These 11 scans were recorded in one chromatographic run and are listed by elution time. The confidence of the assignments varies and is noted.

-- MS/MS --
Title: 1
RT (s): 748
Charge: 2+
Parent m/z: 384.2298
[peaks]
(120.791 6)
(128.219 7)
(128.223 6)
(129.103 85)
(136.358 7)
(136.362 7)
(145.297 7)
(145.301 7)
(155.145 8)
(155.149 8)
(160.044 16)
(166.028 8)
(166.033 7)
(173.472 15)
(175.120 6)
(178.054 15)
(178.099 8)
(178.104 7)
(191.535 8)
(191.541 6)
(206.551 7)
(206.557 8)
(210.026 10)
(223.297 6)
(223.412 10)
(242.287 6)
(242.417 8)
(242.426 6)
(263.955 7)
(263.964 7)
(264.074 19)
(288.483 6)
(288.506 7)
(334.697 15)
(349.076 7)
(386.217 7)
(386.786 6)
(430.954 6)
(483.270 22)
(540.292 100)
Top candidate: VKGPGPGR
ID confidence: highly likely
Modified residues: none
Molecular formula: C33H58N12O9
Bonds covered: 5 of 7
Species: Kuenenia stuttgartiensis
Precursor neutral mass: 766.445 Da
Matched peaks: 175.12 = y1, 334.70 = y7++, 386.22 = y4, 483.27 = y5, 540.29 = y6

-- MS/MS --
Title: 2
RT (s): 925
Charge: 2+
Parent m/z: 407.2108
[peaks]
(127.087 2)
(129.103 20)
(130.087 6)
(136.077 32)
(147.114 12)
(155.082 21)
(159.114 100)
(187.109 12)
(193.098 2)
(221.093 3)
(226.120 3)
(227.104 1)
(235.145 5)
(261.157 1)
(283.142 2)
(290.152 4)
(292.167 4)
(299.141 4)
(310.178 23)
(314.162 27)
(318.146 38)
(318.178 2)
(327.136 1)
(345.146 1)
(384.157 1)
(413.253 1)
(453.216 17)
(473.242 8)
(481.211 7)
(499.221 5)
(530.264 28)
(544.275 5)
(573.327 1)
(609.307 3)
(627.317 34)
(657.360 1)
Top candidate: SVPGYYK
ID confidence: highly likely
Modified residues: none
Molecular formula: C39H56N8O11
Bonds covered: 5 of 6
Precursor neutral mass: 812.407 Da
Matched peaks: 127.09 = internal-PG-CO, 129.10 = y1-H2O, 130.09 = y1-NH3, 136.08 = imm. Y, 147.11 = y1, 155.08 = internal-PG, 159.11 = a2, 187.11 = b2, 193.10 = internal-GY-CO, 221.09 = internal-GY, 292.17 = y2-H2O, 299.14 = internal-YY-CO, 310.18 = y2, 314.16 = y5++, 318.15 = internal-PGY, 327.14 = internal-YY, 384.16 = internal-GYY, 473.24 = y3, 481.21 = internal-PGYY, 530.26 = y4, 627.32 = y5

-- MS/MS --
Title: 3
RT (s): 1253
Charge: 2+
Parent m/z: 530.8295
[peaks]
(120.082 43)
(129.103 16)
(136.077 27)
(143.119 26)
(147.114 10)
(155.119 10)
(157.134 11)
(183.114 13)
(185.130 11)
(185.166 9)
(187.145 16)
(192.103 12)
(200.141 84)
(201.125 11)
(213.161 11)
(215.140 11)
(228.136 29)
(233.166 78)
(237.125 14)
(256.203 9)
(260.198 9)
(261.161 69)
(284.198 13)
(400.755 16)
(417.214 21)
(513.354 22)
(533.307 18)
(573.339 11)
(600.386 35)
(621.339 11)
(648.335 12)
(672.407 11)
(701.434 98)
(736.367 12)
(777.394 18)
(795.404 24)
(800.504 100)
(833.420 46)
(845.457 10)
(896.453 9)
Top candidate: FLVTSPLRK
ID confidence: highly likely
Modified residues: none
Molecular formula: C50H85N13O12
Bonds covered: 5 of 8
Precursor neutral mass: 1059.644 Da
Matched peaks: 120.08 = imm. F, 129.10 = y1-H2O, 147.11 = y1, 183.11 = internal-VT-H2O, 185.17 = internal-LV-CO, 201.13 = internal-VT, 213.16 = internal-LV, 233.17 = a2, 261.16 = b2, 400.76 = y7++, 513.35 = y4, 600.39 = y5, 701.43 = y6, 800.50 = y7

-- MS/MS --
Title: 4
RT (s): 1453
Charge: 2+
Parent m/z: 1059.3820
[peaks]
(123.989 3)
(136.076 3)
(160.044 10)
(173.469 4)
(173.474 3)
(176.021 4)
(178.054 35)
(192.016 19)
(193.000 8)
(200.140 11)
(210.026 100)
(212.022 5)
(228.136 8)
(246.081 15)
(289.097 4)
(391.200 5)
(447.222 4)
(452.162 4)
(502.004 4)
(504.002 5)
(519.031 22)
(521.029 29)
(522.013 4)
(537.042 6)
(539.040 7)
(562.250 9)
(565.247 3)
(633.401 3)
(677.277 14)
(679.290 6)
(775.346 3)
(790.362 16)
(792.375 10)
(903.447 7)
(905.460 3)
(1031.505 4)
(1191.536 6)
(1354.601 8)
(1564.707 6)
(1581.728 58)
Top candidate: no peptide assigned
Precursor neutral mass: 2116.749 Da

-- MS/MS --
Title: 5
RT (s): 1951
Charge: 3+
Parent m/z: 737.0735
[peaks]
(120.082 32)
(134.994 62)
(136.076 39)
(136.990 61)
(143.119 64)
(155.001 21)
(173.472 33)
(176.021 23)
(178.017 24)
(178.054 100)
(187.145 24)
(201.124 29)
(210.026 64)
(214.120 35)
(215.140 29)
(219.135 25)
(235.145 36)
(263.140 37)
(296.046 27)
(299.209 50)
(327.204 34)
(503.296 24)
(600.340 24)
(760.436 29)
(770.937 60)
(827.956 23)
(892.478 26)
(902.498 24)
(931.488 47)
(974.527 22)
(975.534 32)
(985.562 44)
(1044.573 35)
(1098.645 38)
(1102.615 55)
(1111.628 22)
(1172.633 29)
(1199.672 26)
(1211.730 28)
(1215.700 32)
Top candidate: VGGLVENPVELSLDDIKNLGK
ID confidence: highly likely
Modified residues: none
Molecular formula: C97H165N25O33
Bonds covered: 8 of 20
Precursor neutral mass: 2208.199 Da
Matched peaks: 214.12 = b3, 299.21 = y3-H2O, 327.20 = b4, 770.94 = y14++, 827.96 = y15++, 892.48 = y16++, 902.50 = y8, 1102.62 = y10, 1215.70 = y11

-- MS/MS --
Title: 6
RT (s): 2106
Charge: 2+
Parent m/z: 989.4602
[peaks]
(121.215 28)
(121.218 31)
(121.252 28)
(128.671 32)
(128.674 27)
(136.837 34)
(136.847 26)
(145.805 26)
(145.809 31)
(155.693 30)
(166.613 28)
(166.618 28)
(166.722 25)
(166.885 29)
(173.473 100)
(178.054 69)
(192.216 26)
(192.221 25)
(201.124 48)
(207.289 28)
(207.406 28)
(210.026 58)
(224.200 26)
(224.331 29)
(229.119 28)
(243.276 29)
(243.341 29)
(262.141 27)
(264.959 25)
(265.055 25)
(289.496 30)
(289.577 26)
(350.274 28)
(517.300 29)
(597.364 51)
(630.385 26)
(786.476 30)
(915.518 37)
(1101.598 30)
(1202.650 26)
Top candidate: DIEEC[+57.0215]ETWEGVIAAIDK
ID confidence: almost certain
Modified residues: carbamidomethylation on C5
Molecular formula: C85H132N20O32S
Bonds covered: 8 of 16
Precursor neutral mass: 1976.906 Da
Matched peaks: 201.12 = a2, 229.12 = b2, 262.14 = y2, 517.30 = y5, 630.39 = y6, 786.48 = y8, 915.52 = y9, 1101.60 = y10, 1202.65 = y11

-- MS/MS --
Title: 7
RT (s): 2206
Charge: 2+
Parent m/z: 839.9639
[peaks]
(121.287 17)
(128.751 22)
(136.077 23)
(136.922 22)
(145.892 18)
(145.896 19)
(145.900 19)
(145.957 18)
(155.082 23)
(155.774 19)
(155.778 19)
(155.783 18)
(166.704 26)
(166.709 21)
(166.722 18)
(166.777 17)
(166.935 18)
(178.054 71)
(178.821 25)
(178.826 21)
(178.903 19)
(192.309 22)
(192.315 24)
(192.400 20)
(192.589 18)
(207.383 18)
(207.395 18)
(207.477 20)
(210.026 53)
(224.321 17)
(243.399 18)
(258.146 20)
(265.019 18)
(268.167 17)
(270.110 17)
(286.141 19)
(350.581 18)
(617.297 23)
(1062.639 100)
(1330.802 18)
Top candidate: YADPGLPFFIGQIIK
ID confidence: less likely
Precursor neutral mass: 1677.913 Da
Matched peaks: 136.08 = imm. Y, 617.30 = b6, 1062.64 = y9

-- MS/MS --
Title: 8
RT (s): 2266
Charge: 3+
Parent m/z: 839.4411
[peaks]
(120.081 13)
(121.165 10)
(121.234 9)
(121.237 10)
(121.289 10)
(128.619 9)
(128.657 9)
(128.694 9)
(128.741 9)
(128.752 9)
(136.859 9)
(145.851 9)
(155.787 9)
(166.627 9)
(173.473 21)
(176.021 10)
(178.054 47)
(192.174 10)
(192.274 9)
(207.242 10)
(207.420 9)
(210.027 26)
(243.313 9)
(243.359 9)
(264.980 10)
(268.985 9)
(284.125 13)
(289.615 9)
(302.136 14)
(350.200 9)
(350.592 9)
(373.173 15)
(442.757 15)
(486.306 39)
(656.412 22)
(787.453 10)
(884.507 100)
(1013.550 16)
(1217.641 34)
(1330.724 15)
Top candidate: DSVALDTVASNIIGFEPMAVPTIR
ID confidence: highly likely
Modified residues: none
Molecular formula: C111H182N28O36S
Bonds covered: 9 of 23
Species: Kuenenia stuttgartiensis
Precursor neutral mass: 2515.301 Da
Matched peaks: 120.08 = imm. F, 284.13 = b3-H2O, 302.14 = b3, 373.17 = b4, 442.76 = y8++, 486.31 = y4, 656.41 = y6, 787.45 = y7, 884.51 = y8, 1013.55 = y9, 1217.64 = y11, 1330.72 = y12

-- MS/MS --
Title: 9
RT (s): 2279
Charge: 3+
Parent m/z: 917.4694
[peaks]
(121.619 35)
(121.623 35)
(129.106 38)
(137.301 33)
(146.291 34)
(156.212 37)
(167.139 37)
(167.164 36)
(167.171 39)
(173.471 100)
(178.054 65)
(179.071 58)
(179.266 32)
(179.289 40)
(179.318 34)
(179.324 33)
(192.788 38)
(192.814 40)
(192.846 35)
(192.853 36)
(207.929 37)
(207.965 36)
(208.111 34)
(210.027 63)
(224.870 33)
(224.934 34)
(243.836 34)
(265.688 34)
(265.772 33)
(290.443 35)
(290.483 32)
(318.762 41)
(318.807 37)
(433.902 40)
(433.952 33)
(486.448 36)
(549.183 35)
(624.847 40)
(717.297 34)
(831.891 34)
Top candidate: unassigned
Precursor neutral mass: 2749.386 Da

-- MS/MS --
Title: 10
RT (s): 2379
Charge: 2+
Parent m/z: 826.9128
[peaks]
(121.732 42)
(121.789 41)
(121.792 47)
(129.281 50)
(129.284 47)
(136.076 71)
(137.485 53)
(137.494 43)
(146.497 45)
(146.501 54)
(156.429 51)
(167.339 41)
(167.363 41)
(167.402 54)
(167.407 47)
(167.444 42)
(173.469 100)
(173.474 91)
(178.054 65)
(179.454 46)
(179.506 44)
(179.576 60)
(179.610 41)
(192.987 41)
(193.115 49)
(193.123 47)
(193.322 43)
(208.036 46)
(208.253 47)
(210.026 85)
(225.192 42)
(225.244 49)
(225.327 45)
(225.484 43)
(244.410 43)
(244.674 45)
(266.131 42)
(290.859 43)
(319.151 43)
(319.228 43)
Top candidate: no reliable match
Precursor neutral mass: 1651.811 Da

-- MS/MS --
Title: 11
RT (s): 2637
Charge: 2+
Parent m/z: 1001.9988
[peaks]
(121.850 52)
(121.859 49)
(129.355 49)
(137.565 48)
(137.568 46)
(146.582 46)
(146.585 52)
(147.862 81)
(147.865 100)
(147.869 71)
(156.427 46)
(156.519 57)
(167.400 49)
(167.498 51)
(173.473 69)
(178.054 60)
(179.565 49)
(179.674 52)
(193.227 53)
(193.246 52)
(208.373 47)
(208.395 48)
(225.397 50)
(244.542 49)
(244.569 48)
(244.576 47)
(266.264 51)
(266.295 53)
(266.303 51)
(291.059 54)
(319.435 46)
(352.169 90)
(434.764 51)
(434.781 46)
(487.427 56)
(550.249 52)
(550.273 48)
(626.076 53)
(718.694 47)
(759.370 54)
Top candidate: unknown
Precursor neutral mass: 2001.983 Da

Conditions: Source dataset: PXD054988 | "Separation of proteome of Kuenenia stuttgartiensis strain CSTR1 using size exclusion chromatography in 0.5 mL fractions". The sample derives from Candidatus Kuenenia stuttgartensis. French press lysis, SEC (Superdex 200, 100 mM ammonium bicarbonate), GAPDH internal standard, DTT/IAA, trypsin digestion, C18 desalting, nano-LC-MS/MS on Orbitrap Fusion, 60 min gradient. Sample conditions: run type: fraction series; strain: CSTR1; material: cell extract; extract: size exclusion fraction F3 (0.5 mL); fraction: F3. Digestion protease: trypsin. Tandem mass spectra were obtained on Orbitrap Fusion by means of HCD fragmentation.